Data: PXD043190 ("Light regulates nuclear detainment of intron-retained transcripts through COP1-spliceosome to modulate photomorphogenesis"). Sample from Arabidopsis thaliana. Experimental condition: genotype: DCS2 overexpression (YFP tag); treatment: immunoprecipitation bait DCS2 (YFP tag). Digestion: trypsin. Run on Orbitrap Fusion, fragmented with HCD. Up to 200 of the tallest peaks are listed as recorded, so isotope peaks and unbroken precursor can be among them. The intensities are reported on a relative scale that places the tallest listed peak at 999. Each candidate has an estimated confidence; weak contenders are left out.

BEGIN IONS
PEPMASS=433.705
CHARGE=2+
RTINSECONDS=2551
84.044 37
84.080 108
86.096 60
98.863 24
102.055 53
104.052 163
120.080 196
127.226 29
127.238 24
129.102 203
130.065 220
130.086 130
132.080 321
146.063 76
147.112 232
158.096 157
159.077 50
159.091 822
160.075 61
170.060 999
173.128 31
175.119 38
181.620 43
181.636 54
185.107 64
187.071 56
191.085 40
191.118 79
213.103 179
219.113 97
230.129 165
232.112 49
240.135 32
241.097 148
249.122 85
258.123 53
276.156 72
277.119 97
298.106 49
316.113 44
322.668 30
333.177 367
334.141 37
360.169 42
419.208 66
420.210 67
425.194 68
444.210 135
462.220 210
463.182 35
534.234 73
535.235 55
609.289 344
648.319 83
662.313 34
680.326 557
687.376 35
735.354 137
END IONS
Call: WAFEGEK, probability 0.99
Elemental formula: C41H55N9O12 | Theoretical neutral mass: 865.3970 Da | Intensity explained: 57% | Backbone bonds with an ion: 6 of 6 | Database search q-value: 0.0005 | Residues the ladder does not order: none
Fragment assignments: 84.044 imm(E-H2O), 84.080 imm(K-NH3), 102.055 imm(E), 120.080 imm(F), 129.102 y_1-H2O, 130.086 y_1-NH3, 147.112 y_1, 159.077 internal EG-CO, 159.091 imm(W), 187.071 internal EG, 191.118 internal AF-CO, 219.113 internal AF, 230.129 a_2, 249.122 internal FE-CO, 258.123 b_2, 276.156 y_2, 277.119 internal FE, 298.106 internal EGE-H2O, 316.113 internal EGE, 333.177 y_3, 334.141 internal FEG, 425.194 parent-NH3++, 444.210 y_4-H2O, 462.220 y_4, 463.182 internal FEGE, 534.234 b_4, 609.289 y_5, 662.313 y_6-H2O, 680.326 y_6